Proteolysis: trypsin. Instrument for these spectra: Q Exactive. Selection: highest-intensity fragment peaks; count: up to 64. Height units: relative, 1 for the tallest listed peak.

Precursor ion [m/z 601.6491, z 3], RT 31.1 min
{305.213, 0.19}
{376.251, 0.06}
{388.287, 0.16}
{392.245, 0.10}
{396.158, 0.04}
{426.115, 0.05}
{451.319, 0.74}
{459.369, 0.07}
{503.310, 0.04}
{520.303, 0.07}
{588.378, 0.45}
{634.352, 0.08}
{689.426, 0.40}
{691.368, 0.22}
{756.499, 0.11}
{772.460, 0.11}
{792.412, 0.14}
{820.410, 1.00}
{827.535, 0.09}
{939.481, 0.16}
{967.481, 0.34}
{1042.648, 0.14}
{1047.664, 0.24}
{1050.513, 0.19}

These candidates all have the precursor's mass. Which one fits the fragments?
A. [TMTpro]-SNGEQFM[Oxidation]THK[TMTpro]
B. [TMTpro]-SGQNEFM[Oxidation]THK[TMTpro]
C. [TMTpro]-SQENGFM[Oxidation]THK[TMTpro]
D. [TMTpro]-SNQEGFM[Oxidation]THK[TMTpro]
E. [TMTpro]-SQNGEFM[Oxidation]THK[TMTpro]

E, peptide [TMTpro]-SQNGEFM[Oxidation]THK[TMTpro]. b and y ions matched: 6 for A, 7 for B, 7 for C, 7 for D and 9 for E.

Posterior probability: 99%
Peak annotations: 820.410 [b5+], 451.319 [y1+], 588.378 [y2+], 689.426 [y3+], 967.481 [b6+], 691.368 [b4+], 305.213 [whole tag], 1050.513 [b7-CH4SO+], 939.481 [a6+], 792.412 [a5+], 772.460 [y4-CH4SO+], 392.245 [b1+], 634.352 [b3+], 520.303 [b2+], 396.158 [FM[Oxidation]T internal]